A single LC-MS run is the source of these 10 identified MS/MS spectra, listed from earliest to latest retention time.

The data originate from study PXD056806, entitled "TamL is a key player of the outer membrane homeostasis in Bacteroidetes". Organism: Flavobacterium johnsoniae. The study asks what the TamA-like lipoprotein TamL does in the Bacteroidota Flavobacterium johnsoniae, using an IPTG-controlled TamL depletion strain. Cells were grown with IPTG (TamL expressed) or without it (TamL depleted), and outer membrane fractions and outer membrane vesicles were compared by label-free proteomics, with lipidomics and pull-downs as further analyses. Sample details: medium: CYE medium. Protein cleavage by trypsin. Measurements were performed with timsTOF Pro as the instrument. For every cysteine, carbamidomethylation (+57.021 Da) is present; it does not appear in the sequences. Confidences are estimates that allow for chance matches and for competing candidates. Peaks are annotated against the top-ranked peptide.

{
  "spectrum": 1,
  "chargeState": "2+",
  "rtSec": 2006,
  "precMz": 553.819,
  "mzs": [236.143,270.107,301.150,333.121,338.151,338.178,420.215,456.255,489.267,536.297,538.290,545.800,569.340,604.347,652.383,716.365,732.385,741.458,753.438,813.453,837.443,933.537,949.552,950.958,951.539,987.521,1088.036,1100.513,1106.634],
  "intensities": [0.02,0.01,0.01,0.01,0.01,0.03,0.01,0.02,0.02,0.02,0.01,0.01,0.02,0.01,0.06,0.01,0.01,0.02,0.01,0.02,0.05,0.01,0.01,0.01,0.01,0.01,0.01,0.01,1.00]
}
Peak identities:
  338.178 y2 +YR
  538.290 y4 +TV
  837.443 y7 +ADI
  456.255 b4
  569.340 b5 +I
  652.383 b6-H2O
  1106.634 parent
What it could be:
- LRADITVYR (prob. 0.90)
Modifications: none | From protein: TonB-linked outer membrane protein, SusC/RagA family (SAMN05444388_10231, A0A1M5IDF3) | Protein's organism: Flavobacterium johnsoniae | Measured neutral mass: 1105.623 Da

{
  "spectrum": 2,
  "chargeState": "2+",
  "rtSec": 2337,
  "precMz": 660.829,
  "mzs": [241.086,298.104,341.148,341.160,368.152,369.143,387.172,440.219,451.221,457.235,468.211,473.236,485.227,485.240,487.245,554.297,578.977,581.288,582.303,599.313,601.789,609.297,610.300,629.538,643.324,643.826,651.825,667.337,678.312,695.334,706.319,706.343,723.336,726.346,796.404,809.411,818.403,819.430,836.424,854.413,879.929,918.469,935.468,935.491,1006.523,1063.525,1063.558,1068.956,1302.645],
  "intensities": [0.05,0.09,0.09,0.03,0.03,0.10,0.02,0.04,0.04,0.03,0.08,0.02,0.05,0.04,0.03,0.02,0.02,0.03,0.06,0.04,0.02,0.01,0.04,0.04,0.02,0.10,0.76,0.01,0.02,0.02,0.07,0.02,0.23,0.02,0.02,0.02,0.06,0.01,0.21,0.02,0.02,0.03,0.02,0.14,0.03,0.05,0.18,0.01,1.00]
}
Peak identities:
  451.221 y3 +FER
  609.297 y5 +TG
  723.336 y6 +N
  836.424 y7 +I
  935.491 y8 +V
  1006.523 y9 +A
  1063.558 y10 +G
  485.240 b5
  706.319 y6-NH3
  818.403 y7-H2O
  918.469 y8-NH3
  241.086 b2-NH3
  298.104 b3-NH3
  368.152 b4-H2O
  369.143 b4-NH3
  468.211 b5-NH3
  581.288 b6-NH3
  695.334 b7-NH3
  651.825 parent-H2O++
What it could be:
- QEGAVINTGFER (prob. 0.99)
Modifications: none | From protein: TonB-linked outer membrane protein, SusC/RagA family (SAMN05444388_11728, A0A1M5VF23) | Protein's organism: Flavobacterium johnsoniae | Measured neutral mass: 1319.643 Da

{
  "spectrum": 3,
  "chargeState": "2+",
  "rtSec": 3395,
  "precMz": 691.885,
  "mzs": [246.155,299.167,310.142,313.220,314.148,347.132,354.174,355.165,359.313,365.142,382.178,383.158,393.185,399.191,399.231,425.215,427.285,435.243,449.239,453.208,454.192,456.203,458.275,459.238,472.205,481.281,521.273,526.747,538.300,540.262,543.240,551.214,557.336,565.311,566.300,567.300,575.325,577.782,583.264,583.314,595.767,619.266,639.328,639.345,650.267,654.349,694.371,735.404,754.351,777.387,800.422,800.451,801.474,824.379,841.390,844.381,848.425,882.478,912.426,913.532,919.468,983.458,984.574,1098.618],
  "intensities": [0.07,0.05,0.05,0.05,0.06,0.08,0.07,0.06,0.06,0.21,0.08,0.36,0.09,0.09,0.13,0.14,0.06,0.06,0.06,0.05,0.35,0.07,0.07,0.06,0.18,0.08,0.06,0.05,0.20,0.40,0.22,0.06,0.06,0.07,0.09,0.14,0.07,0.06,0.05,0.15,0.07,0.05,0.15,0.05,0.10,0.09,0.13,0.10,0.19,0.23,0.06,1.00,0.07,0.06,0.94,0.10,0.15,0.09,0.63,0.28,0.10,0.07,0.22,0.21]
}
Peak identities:
  800.451 y7
  913.532 y8 +L
  984.574 y9 +A
  1098.618 y10 +N
  399.191 b5
  583.314 b7 +AL
  557.336 y5-H2O
  382.178 b5-NH3
  453.208 b6-NH3
  565.311 b7-H2O
  566.300 b7-NH3
  314.148 int GANA
  654.349 int PQSDLL
What it could be:
- GVGANALPQSDLLK (prob. 0.90)
Modifications: none | Measured neutral mass: 1381.755 Da

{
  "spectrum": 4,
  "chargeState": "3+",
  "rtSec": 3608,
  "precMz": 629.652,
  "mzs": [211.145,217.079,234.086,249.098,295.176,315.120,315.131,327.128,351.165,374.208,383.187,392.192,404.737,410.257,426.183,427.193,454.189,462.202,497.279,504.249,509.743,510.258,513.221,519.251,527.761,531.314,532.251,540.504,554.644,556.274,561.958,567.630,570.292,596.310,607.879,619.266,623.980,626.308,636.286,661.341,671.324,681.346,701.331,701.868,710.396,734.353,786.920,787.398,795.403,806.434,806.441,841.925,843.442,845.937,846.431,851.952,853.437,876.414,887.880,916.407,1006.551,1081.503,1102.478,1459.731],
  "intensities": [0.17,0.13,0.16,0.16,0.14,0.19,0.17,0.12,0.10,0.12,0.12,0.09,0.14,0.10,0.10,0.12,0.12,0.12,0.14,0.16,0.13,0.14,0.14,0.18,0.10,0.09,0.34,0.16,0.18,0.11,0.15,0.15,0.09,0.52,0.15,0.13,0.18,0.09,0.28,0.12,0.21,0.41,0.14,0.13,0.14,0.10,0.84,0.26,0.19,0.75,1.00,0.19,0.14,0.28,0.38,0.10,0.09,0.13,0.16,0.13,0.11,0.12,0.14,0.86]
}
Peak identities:
  596.310 y5
  806.441 y7 +PI
  1006.551 y9 +SI
  701.868 y12++ +MQH
  1459.731 y13 +G
  786.920 y14++ +I
  567.630 y15+++ +Q
  315.131 b3 +DAQ
  1081.503 b10
  841.925 y15-H2O++
  532.251 b10-H2O++
  623.980 parent-NH3+++
  454.189 int GMQH
What it could be:
- DAQIGMQHSIPISTNFK (prob. 0.90)
Modifications: none | Measured neutral mass: 1885.934 Da

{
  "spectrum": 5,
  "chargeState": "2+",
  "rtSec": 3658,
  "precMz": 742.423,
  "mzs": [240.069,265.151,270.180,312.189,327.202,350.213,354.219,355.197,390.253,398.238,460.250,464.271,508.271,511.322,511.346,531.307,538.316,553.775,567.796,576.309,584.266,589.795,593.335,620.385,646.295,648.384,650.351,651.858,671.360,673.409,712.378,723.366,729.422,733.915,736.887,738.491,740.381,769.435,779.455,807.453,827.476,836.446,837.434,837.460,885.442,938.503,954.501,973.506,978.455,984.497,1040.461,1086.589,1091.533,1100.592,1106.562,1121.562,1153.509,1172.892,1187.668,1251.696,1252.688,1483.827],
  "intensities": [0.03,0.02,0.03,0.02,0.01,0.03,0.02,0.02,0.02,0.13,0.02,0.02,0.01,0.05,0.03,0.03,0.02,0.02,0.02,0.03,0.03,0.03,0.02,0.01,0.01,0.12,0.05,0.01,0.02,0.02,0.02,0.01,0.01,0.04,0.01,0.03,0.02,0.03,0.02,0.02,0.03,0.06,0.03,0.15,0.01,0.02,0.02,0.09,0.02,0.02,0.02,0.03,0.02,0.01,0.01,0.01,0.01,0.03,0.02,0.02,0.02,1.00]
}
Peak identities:
  836.446 y8
  973.506 y9 +H
  1086.589 y10 +I
  593.335 y11++ +V
  650.351 y12++ +N
  398.238 b4
  511.322 b5 +I
  648.384 b6 +H
  576.309 b11++
  567.796 b11-NH3++
  620.385 a6
  1483.827 parent
  327.202 int LNV
What it could be:
- ALNVIHGEIFGVSK (prob. 0.90)
Modifications: none | Measured neutral mass: 1482.831 Da

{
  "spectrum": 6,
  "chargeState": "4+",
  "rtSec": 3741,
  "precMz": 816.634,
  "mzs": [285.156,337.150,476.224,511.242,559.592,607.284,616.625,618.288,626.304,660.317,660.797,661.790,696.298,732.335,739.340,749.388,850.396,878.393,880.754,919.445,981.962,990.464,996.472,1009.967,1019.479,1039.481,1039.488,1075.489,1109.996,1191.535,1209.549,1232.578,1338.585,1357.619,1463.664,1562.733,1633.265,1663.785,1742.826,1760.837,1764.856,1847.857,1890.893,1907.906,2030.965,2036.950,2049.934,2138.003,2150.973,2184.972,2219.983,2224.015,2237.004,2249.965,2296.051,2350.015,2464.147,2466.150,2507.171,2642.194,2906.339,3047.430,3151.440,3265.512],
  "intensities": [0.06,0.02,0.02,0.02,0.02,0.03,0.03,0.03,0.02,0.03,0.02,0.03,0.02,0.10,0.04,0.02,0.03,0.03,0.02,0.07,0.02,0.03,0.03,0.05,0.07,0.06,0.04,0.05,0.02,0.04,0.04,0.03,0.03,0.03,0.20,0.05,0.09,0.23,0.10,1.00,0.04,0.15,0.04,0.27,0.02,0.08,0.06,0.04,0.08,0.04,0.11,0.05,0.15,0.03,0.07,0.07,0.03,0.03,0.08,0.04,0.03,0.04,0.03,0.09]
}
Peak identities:
  1463.664 y14
  732.335 y14++
  1562.733 y15 +V
  1663.785 y16 +T
  1760.837 y17 +P
  1907.906 y18 +F
  2036.950 y19 +E
  2138.003 y20 +T
  2296.051 y22 +AS
  739.340 b7
  1039.481 b10 +QTA
  1742.826 y17-H2O
  1890.893 y18-NH3
  1009.967 y19-H2O++
  2507.171 y24-H2O
  607.284 b6-H2O
  1209.549 b12-H2O
  1338.585 b13-H2O
  2219.983 b22-H2O
What it could be:
- LGGSYFNQTASTEFPTVGGHDAMDRTYVGGK (prob. 0.90)
Modifications: none | From protein: Outer membrane protein beta-barrel domain-containing protein (BKM63_07515, A0A1J7CAI1) | Protein's organism: Flavobacterium johnsoniae | Measured neutral mass: 3262.507 Da

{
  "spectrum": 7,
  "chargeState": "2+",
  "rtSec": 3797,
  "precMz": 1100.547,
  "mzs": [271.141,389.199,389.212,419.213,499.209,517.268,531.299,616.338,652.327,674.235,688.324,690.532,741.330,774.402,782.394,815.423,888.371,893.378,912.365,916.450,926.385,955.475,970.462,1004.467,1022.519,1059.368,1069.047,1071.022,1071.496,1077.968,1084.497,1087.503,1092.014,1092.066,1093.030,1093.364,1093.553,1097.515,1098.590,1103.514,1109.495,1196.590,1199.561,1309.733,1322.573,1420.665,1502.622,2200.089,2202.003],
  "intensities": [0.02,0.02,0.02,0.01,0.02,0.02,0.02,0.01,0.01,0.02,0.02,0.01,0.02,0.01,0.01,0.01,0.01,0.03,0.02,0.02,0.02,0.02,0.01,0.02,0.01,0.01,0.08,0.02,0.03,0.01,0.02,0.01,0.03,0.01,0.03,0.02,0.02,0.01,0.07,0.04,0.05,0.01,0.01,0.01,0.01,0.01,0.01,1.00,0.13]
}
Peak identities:
  389.212 y4
  517.268 y5 +Q
  616.338 y6 +V
  1098.590 y12
  1022.519 y21++
  688.324 b7
  1199.561 b12
  1084.497 b11-H2O
  2200.089 parent
What it could be:
- GVITDSDGM[Oxidation]PLPGASVAVQGGQK (prob. 0.90)
Modifications: oxidation on M9 | Measured neutral mass: 2199.079 Da
Likely also present: GVNFIAGDETVQSTSYEINR [z=2] - b3 271.141, b10 1004.467, y9 1097.515, y10 1196.590

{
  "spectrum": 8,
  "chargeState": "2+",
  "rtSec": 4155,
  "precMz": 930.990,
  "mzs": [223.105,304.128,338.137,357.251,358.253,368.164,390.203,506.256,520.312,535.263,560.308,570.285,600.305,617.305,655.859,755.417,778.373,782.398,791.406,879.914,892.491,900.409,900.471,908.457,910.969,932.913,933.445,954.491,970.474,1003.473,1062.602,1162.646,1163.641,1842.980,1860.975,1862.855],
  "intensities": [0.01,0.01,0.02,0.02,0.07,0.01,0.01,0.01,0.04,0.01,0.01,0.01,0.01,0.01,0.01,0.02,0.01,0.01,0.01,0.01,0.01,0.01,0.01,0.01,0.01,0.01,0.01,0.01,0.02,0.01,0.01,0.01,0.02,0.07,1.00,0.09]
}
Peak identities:
  357.251 y3 +PLK
  520.312 y4 +Y
  1162.646 y11
  755.417 y14++ +SLF
  970.474 b9
  1860.975 parent
  1163.641 y11 13C
What it could be:
- TSYSLFTGLGGKEYPLK (prob. 0.90)
Modifications: none | From protein: Ferredoxin subunit of nitrite reductase or a ring-hydroxylating dioxygenase (SAMN05444388_101341, A0A1M5GBM2) | Protein's organism: Flavobacterium johnsoniae | Measured neutral mass: 1859.965 Da

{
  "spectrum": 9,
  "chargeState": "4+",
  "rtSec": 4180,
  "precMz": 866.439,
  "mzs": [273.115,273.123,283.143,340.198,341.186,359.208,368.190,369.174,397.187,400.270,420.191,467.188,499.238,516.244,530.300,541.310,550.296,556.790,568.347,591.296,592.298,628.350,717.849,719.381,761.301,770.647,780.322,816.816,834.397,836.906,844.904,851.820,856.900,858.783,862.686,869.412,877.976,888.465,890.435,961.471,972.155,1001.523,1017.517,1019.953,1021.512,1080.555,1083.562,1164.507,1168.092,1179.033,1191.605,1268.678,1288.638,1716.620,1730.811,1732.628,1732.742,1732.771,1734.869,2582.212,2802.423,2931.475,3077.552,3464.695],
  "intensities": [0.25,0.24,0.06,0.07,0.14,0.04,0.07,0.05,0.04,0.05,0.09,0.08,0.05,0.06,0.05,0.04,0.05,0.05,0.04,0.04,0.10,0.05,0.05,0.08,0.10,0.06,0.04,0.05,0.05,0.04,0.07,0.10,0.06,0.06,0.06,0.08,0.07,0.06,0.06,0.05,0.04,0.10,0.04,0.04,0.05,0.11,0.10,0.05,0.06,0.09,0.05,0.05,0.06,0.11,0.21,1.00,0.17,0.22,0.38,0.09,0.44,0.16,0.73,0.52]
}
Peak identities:
  591.296 y5
  719.381 y6 +K
  1001.523 y9 +PNA
  2802.423 y26
  3077.552 y28 +FQ
  273.123 b3 +TNG
  890.435 b8
  961.471 b9 +A
  420.191 y3-NH3
  368.190 b4-H2O
  369.174 b4-NH3
  516.244 b5-NH3
  283.143 int PNA
What it could be:
- TNGIFQTQADIDNYKNAAGVVIQPNAKPGDFR (prob. 0.90)
Modifications: none | From protein: TonB-linked outer membrane protein, SusC/RagA family (SAMN05444388_101374, A0A1M5GE35) | Protein's organism: Flavobacterium johnsoniae | Measured neutral mass: 3461.727 Da

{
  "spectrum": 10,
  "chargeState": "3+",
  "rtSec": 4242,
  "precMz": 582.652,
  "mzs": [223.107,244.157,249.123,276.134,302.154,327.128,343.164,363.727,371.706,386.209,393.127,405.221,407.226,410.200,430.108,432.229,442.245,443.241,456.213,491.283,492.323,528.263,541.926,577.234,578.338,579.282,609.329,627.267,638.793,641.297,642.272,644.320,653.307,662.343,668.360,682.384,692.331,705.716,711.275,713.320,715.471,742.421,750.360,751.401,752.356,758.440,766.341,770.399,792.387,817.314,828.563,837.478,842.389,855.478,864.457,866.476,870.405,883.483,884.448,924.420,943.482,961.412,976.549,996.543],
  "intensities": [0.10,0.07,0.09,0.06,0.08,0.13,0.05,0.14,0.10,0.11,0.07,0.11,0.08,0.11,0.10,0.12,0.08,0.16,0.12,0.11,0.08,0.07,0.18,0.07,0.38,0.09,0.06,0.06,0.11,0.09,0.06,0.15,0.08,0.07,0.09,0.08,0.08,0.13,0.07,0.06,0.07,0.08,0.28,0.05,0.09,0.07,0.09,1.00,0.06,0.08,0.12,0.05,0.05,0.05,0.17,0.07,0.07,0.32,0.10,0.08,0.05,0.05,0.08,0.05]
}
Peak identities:
  407.226 y3 +YPK
  750.360 y6 +DEV
  432.229 y7++ +I
  770.399 b6
  883.483 b7 +L
  442.245 b7++
What it could be:
- LREELELIDEVYPK (prob. 0.90)
Modifications: none | From protein: Peptide chain release factor 3 (prfC, A0A1M6S857) | Protein's organism: Flavobacterium johnsoniae | Measured neutral mass: 1744.934 Da